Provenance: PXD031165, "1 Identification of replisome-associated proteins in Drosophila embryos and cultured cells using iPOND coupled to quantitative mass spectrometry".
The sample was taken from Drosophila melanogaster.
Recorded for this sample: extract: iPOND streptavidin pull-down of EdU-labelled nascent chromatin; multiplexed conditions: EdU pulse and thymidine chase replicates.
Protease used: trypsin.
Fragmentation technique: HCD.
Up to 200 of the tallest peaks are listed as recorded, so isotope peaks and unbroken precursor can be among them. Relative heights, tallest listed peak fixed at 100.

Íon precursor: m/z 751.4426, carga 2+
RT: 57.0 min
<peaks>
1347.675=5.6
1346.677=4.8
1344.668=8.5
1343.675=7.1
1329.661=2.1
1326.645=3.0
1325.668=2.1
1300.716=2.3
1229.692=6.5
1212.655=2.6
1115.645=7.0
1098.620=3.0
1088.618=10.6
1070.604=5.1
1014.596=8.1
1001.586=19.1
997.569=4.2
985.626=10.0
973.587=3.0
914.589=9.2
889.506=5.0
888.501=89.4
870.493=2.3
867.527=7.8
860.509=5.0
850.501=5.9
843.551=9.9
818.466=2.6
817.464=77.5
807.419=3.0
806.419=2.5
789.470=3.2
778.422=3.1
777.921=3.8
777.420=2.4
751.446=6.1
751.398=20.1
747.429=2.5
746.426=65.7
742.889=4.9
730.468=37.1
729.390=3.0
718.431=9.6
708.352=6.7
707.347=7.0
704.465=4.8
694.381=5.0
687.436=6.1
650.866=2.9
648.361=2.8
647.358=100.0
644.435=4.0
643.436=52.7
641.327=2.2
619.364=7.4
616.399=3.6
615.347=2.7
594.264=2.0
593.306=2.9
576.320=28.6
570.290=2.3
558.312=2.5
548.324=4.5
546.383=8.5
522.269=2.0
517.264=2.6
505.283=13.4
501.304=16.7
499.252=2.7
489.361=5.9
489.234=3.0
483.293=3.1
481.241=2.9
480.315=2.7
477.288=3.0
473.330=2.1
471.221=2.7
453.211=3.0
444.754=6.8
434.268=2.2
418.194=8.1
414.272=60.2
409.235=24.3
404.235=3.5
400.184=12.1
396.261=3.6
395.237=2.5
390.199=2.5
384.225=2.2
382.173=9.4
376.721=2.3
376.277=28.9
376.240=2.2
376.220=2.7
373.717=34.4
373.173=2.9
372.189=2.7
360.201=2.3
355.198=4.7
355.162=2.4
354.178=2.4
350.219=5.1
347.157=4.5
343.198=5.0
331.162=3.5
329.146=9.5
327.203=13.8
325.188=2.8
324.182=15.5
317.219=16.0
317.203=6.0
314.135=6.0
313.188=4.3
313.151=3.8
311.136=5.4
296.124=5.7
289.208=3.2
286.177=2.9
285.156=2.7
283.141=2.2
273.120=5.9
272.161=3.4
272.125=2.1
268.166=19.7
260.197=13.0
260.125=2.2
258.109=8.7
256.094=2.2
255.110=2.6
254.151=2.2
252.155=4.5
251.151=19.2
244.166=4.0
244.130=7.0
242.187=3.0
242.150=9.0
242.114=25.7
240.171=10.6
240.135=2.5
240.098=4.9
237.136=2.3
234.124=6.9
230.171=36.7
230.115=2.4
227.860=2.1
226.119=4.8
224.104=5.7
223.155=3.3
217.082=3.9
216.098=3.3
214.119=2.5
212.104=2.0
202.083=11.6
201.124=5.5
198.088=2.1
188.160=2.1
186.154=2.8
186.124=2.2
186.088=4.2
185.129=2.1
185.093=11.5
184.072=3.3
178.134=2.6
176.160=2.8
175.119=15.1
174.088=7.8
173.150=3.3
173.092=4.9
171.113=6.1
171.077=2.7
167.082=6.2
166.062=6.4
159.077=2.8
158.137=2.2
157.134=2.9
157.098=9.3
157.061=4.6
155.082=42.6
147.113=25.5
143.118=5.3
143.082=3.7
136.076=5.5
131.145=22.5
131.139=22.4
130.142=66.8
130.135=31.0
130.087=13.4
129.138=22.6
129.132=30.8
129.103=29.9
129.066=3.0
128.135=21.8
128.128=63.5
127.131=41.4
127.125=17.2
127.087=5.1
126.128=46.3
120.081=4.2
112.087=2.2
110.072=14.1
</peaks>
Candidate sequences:
1. SSTAAVAAISPGIK(+229.16) | firm, 99%
Modifications: a TMT 6/10/11-plex tag on K14
Formula: C63[13C]4H117N16[15N]O21
Theoretical neutral mass: 1500.8714 Da
Error: -0.5 ppm
Share of listed intensity explained: 32%
Bonds covered: 10 of 13
Source protein: Chromosomal protein D1 (D1, P22058)
Position in protein: 21-34
Taxon: Drosophila melanogaster
What each peak is:
- reporter ion, 130.14
- reporter ion, 128.13
- y4, 643.44
- reporter ion, 126.13
- reporter ion, 127.13
- y5, 730.47
- intact tag, 230.17
- reporter ion, 130.14
- reporter ion, 129.13
- y1, 376.28
- reporter ion, 129.14
- reporter ion, 131.15
- reporter ion, 131.14
- reporter ion, 128.14
- reporter ion, 127.13
- b5-H2O, 400.18
- y8, 985.63
- y6, 843.55
- b4-H2O, 329.15
- y7, 914.59
- b3-H2O, 258.11
- y3, 546.38
- b5, 418.19
- p^2, 751.45
- y2, 489.36
- b2-H2O, 157.06
- b4, 347.16
- y4 isotope, 644.44
- b6-H2O, 499.25
- b6, 517.26
- a5, 390.20
- b7-H2O, 570.29
- b8-H2O, 641.33